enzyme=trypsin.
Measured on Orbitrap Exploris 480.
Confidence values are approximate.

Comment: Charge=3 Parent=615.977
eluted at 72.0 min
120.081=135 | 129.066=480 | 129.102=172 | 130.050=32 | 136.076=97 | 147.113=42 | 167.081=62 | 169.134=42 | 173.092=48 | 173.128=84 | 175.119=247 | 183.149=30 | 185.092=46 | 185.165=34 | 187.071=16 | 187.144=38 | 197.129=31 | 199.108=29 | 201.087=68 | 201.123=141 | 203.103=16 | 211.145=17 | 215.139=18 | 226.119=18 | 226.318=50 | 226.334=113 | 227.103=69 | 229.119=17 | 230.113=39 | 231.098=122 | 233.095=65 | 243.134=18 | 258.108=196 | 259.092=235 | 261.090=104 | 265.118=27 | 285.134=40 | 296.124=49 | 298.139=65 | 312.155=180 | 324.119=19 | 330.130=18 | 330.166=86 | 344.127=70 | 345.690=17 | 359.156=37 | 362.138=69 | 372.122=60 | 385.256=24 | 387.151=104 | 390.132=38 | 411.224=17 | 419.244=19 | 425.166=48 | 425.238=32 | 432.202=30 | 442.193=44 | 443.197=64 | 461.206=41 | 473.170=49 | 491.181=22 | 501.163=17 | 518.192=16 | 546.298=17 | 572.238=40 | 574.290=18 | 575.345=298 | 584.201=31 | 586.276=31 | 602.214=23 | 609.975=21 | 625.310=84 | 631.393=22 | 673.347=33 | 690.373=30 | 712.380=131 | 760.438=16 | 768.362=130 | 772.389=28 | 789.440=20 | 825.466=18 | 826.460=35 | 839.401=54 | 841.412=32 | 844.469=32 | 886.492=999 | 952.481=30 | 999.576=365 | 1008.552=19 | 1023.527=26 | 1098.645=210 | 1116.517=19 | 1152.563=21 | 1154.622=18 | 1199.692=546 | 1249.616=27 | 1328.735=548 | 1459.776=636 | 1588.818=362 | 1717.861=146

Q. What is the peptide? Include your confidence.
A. GAEEMETVIPVDIMRR
Match probability: 99%

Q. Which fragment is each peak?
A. 886.492 [y7] | 1459.776 [y12] | 1328.735 [y11] | 1199.692 [y10] | 129.066 [b2] | 999.576 [y8] | 1588.818 [y13] | 575.345 [y4] | 175.119 [y1] | 259.092 [internal EE] | 1098.645 [y9] | 258.108 [b3] | 312.155 [internal PVD] | 1717.861 [y14] | 201.123 [internal TV] | 712.380 [internal PVDIMR] | 231.098 [internal ET] | 261.090 [internal EM] | 387.151 [b4] | 330.166 [internal ETV] | 173.128 [internal TV-28] | 344.127 [internal MET-18] | 362.138 [internal MET] | 201.087 [internal AE] | 233.095 [internal EM-28] | 372.122 [internal EEM-18] | 173.092 [internal AE-28] | 169.134 [internal PV-28] | 461.206 [internal METV] | 230.113 [a3] | 390.132 [internal EEM] | 359.156 [a4] | 673.347 [y5-17] | 425.238 [internal IPVD] | 197.129 [internal PV] | 690.373 [y5] | 183.149 [internal IP-28] | 491.181 [internal EMET] | 609.975 [parent-18^3] | 789.440 [y6] | 330.130 [internal AEE] | 211.145 [internal IP] | 345.690 [y5^2] | 229.119 [internal DI] | 203.103 [internal ET-28] | 518.192 [b5]

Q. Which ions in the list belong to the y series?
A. y1, y4, y5, y6, y7, y8, y9, y10, y11, y12, y13 and y14.

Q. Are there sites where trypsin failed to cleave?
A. 1, located after R15.

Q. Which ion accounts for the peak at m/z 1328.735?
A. m/z 1328.735 corresponds to y11, i.e. the last 11 residues (ETVIPVDIMRR), charge 1+.

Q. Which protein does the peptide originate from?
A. Parkinson disease protein 7 homolog (Park7, O88767), residues 13 to 28.